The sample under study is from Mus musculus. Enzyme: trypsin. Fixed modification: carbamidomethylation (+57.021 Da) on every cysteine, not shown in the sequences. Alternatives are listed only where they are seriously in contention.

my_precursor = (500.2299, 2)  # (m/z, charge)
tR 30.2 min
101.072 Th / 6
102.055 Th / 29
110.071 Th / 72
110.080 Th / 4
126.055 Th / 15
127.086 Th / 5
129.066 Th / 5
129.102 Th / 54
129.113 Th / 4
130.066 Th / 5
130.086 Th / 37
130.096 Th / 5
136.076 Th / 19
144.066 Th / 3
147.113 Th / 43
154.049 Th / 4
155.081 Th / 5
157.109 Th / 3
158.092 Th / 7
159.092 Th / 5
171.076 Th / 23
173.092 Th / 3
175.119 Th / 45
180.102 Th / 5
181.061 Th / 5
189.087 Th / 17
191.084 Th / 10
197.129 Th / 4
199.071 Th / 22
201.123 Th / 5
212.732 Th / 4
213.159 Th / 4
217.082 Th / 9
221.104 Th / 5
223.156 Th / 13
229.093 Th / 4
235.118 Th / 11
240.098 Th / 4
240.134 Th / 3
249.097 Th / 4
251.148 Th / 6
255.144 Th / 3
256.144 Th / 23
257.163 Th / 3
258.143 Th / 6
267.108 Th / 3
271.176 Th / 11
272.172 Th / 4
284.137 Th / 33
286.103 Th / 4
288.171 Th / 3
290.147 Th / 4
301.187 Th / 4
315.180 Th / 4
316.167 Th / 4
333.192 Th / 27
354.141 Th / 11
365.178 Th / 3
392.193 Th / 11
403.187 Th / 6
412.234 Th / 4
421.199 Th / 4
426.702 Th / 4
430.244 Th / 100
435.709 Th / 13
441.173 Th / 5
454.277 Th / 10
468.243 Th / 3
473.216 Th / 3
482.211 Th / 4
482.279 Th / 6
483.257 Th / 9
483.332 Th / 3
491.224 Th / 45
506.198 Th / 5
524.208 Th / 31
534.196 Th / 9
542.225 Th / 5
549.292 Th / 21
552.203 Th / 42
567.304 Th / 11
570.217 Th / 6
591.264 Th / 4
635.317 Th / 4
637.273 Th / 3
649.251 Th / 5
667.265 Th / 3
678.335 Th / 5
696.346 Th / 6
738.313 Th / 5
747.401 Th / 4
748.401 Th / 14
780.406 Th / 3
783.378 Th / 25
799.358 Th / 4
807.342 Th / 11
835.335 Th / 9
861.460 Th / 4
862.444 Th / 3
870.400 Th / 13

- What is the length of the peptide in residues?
  It contains 8 residues.

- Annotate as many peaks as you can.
  m/z 147.11: y1 +K
m/z 333.19: y2 +W
m/z 430.24: y3 +P
m/z 567.30: y4 +H
m/z 696.35: y5 +E
m/z 783.38: y6 +S
m/z 392.19: y6^2
m/z 435.71: y7^2 +S
m/z 217.08: b2 +ES
m/z 570.22: b5 +SEH
m/z 667.27: b6 +P
m/z 129.10: y1-H2O
m/z 130.09: y1-NH3
m/z 315.18: y2-H2O
m/z 316.17: y2-NH3
m/z 412.23: y3-H2O
m/z 549.29: y4-H2O
m/z 678.34: y5-H2O
m/z 426.70: y7-H2O^2
m/z 199.07: b2-H2O
m/z 286.10: b3-H2O
m/z 552.20: b5-H2O
m/z 649.25: b6-H2O
m/z 835.34: b7-H2O
m/z 102.06: a1
m/z 189.09: a2
m/z 491.22: parent-H2O^2
m/z 235.12: int(HP)
m/z 249.10: int(EH-H2O)
m/z 256.14: int(PW-CO)
m/z 267.11: int(EH)
m/z 284.14: int(PW)
m/z 354.14: int(SEH)
m/z 421.20: int(HPW)
m/z 441.17: int(SSEH)
m/z 110.07: Imm-H
m/z 159.09: Imm-W

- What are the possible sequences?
  ESSEHPWK
P(correct): 99%

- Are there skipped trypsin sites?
  It has none.